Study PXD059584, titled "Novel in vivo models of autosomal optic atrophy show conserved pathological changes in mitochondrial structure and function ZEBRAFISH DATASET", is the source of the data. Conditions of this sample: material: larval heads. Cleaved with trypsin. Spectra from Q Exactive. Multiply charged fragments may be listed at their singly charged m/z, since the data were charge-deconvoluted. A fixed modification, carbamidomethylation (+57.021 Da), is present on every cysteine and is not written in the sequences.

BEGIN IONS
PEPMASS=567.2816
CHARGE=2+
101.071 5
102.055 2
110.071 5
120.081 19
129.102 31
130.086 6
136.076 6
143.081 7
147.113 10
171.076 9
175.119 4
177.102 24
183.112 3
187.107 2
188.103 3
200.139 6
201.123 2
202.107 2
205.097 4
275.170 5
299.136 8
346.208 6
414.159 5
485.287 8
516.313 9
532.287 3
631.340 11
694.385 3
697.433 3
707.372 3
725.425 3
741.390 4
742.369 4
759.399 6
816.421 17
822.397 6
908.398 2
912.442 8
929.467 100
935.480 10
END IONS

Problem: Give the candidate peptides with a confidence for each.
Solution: GFP(ox)GQDGLAGAK
Chance of being right: 90%

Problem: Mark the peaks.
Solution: 147.113 (y1); 275.170 (y3); 346.208 (y4); 516.313 (y6); 631.340 (y7); 759.399 (y8); 816.421 (y9); 929.467 (y10); 205.097 (b2); 129.102 (y1-H2O); 130.086 (y1-NH3); 200.139 (y2-H2O); 201.123 (y2-NH3); 741.390 (y8-H2O); 742.369 (y8-NH3); 912.442 (y10-NH3); 177.102 (a2); 143.081 (int. P(ox)G-CO); 171.076 (int. P(ox)G); 299.136 (int. P(ox)GQ); 414.159 (int. P(ox)GQD); 101.071 (imm(Q)); 120.081 (imm(F))

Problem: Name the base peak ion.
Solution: The annotation at m/z 929.467 is y10, which stands for the last 10 residues (PGQDGLAGAK), charge 1+.

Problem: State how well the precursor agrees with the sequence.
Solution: Calculated m/z: 567.2829; error: -2.3 ppm.

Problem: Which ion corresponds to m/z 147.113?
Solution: The peak at m/z 147.113 is assigned to y1, which represents the last residue (K), charge 1+.

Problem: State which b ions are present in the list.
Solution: b2.